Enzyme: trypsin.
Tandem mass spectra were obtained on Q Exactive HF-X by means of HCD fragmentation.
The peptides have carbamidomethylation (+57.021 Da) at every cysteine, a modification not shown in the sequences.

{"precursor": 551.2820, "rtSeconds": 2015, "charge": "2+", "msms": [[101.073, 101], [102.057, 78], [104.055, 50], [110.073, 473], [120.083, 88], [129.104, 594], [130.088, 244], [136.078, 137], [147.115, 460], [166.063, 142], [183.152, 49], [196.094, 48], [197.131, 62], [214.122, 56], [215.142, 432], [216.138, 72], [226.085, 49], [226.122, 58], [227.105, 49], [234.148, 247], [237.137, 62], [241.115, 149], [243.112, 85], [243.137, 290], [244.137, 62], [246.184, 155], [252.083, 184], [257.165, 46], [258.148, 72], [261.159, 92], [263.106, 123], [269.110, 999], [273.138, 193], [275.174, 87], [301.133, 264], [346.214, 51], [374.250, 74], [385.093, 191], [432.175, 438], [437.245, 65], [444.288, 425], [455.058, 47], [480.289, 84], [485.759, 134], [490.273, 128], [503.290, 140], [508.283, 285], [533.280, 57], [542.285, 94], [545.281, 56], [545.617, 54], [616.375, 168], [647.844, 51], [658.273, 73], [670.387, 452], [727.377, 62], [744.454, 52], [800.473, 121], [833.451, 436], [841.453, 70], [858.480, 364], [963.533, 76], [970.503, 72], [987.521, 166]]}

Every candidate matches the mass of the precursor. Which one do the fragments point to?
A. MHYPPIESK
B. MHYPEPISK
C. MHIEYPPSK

Answer: B, MHYPEPISK. Matched b and y fragment ions: 8 for A, 10 for B and 6 for C.

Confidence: 0.99
Peak assignments: 102.057 -> E immonium, 104.055 -> M immonium, 110.073 -> H immonium, 129.104 -> y1-H2O, 130.088 -> y1-NH3, 136.078 -> Y immonium, 147.115 -> y1, 216.138 -> y2-H2O, 227.105 -> PE internal, 234.148 -> y2, 241.115 -> a2, 269.110 -> b2, 273.138 -> HY-CO internal, 301.133 -> HY internal, 432.175 -> b3, 437.245 -> PEPI internal, 444.288 -> y4, 485.759 -> y8++, 658.273 -> b5, 670.387 -> y6, 833.451 -> y7, 970.503 -> y8